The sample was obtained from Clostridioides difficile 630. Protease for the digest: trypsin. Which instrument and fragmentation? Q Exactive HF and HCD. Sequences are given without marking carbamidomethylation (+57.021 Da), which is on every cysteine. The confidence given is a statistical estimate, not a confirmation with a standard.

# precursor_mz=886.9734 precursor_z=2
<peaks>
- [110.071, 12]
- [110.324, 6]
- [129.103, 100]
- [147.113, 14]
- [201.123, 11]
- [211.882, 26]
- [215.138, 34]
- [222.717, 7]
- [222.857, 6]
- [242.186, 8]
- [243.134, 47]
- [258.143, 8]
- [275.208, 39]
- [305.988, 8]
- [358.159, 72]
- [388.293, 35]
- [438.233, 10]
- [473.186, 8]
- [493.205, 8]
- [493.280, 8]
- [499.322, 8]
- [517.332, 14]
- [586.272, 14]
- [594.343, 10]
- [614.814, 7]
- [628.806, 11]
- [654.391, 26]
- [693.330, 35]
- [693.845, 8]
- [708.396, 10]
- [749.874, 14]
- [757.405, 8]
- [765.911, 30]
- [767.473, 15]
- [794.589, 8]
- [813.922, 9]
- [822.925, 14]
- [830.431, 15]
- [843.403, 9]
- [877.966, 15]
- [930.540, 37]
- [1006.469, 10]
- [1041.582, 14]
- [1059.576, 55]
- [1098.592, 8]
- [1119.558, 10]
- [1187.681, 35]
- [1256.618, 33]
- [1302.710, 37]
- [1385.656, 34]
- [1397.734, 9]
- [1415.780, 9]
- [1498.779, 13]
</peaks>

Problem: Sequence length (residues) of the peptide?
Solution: Residue count: 14.

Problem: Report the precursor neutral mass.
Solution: 1771.932 Da, where the mass equals 2 times (m/z − 1.00728).

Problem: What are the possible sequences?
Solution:
  IEDLDKEYLHELKK	99%

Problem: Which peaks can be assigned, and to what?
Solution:
y1	147.113
y2	275.208
y3	388.293
y4	517.332
y5	654.391
y6	767.473
y7	930.540
y8	1059.576
y9	1187.681
y9++	594.343
y10	1302.710
y11	1415.780
y11++	708.396
y12++	765.911
y13++	830.431
b2	243.134
b3	358.159
b5	586.272
b7	843.403
b8	1006.469
b9	1119.558
b10	1256.618
b10++	628.806
b11	1385.656
b11++	693.330
b12++	749.874
b13++	813.922
y1-H2O	129.103
y4-H2O	499.322
y8-H2O	1041.582
y12-NH3++	757.405
a2	215.138
precursor-H2O++	877.966
internal LK	242.186
internal KE	258.143
internal EDLD	473.186
internal LHEL	493.280
immonium H	110.071

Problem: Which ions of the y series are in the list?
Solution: y1, y2, y3, y4, y5, y6, y7, y8, y9, y10, y11, y12 and y13.